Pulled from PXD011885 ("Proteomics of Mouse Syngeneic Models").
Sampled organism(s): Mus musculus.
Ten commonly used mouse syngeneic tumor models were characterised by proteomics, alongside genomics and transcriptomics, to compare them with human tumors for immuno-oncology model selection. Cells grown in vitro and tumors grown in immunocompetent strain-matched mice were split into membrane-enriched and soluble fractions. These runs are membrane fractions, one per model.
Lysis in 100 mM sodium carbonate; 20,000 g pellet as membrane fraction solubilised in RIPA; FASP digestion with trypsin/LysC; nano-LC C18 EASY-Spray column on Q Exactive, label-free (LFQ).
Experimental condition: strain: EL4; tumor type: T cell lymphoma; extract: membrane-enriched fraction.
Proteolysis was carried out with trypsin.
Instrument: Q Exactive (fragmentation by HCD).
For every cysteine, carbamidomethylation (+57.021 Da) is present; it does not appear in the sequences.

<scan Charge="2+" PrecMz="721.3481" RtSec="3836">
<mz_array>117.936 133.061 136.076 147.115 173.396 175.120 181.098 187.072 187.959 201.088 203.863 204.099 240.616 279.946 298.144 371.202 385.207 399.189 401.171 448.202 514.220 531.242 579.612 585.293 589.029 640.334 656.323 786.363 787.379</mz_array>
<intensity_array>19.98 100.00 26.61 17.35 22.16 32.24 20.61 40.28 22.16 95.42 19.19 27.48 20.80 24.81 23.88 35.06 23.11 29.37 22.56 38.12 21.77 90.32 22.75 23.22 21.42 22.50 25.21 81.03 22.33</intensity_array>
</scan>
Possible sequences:
1. AEAELAAGPTPTEAN 99%
Mods: none; Molecular formula: C60H96N16O25; Monoisotopic mass: 1440.6733 Da; Intensity explained: 58%; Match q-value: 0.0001; Protein: Raftlin (Rftn1, Q6A0D4); Position in protein: 540-554; Stretches of unproven order: A1-E2, A3-E4, L5-A6, G8-T10, P11-E13
Matched peaks: 133.061 = y1, 201.088 = b2, 531.242 = y5, 786.363 = y8, 187.072 = y2-NH3, 399.189 = internal PTEA, 204.099 = y2, 656.323 = b7, 585.293 = b6, 385.207 = internal AELA, 401.171 = b4, 514.220 = y5-NH3